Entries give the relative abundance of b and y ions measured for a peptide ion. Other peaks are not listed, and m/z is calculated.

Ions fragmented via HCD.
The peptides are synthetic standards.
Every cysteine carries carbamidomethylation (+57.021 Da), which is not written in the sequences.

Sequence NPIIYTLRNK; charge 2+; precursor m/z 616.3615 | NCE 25
147.113 | 38 "y1"
212.103 | 242 "b2"
261.156 | 108 "y2"
325.187 | 1000 "b3"
397.730 | 20 "y6(2+)"
417.257 | 90 "y3"
438.271 | 400 "b4"
454.272 | 38 "y7(2+)"
486.287 | 26 "b8(2+)"
510.814 | 348 "y8(2+)"
530.341 | 107 "y4"
543.309 | 44 "b9(2+)"
559.340 | 713 "y9(2+)"
601.334 | 83 "b5"
631.389 | 317 "y5"
702.382 | 33 "b6"
794.452 | 970 "y6"
815.466 | 9 "b7"
907.536 | 781 "y7"
971.567 | 78 "b8"
1020.620 | 153 "y8"
1085.610 | 33 "b9"
1117.673 | 9 "y9"

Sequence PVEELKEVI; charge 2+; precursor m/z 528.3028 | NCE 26
132.102 | 424 "y1"
197.128 | 742 "b2"
231.170 | 295 "y2"
326.171 | 173 "b3"
360.213 | 46 "y3"
455.214 | 108 "b4"
488.308 | 133 "y4"
568.298 | 194 "b5"
601.392 | 142 "y5"
696.393 | 108 "b6"
730.435 | 180 "y6"
859.477 | 1000 "y7"
924.504 | 453 "b8"

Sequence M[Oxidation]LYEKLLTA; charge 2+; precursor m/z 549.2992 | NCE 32
191.103 | 1000 "y2"
261.127 | 420 "b2"
304.187 | 48 "y3"
397.709 | 38 "b6(2+)"
424.190 | 392 "b3"
454.252 | 34 "b7(2+)"
504.775 | 31 "b8(2+)"
545.366 | 198 "y5"
553.233 | 159 "b4"
674.408 | 260 "y6"
681.328 | 136 "b5"
794.412 | 447 "b6"
837.472 | 486 "y7"
907.496 | 301 "b7"
950.556 | 59 "y8"
1008.543 | 22 "b8"

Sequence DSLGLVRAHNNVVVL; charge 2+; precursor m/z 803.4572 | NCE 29
132.102 | 3 "y1"
203.066 | 15 "b2"
231.170 | 32 "y2"
316.150 | 8 "b3"
330.239 | 5 "y3"
373.172 | 39 "b4"
475.264 | 20 "b9(2+)"
486.256 | 21 "b5"
532.286 | 112 "b10(2+)"
585.324 | 8 "b6"
589.307 | 844 "b11(2+)"
638.841 | 1000 "b12(2+)"
645.886 | 3 "y12(2+)"
688.376 | 559 "b13(2+)"
702.428 | 2 "y13(2+)"
737.910 | 165 "b14(2+)"
741.425 | 21 "b7"
745.944 | 6 "y14(2+)"
794.452 | 14 "y7"
812.462 | 22 "b8"
949.521 | 49 "b9"
1021.590 | 10 "y9"
1063.564 | 14 "b10"
1120.659 | 9 "y10"
1177.607 | 11 "b11"
1233.743 | 3 "y11"
1276.676 | 20 "b12"
1290.764 | 9 "y12"
1375.744 | 15 "b13"

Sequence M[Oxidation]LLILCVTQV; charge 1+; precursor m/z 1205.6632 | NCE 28
246.145 | 108 "y2"
261.127 | 410 "b2"
347.193 | 166 "y3"
374.211 | 812 "b3"
487.295 | 1000 "b4"
600.379 | 443 "b5"
606.292 | 157 "y5"
719.376 | 192 "y6"
760.410 | 321 "b6"
859.478 | 458 "b7"
960.526 | 146 "b8"
1088.584 | 184 "b9"

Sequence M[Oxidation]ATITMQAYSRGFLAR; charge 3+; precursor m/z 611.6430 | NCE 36
175.119 | 361 "y1"
219.080 | 363 "b2"
320.127 | 55 "b3"
485.267 | 25 "y8(2+)"
520.785 | 91 "y9(2+)"
563.330 | 44 "y5"
584.815 | 202 "y10(2+)"
650.335 | 374 "y11(2+)"
700.859 | 1000 "y12(2+)"
757.401 | 652 "y13(2+)"
807.925 | 816 "y14(2+)"
843.443 | 222 "y15(2+)"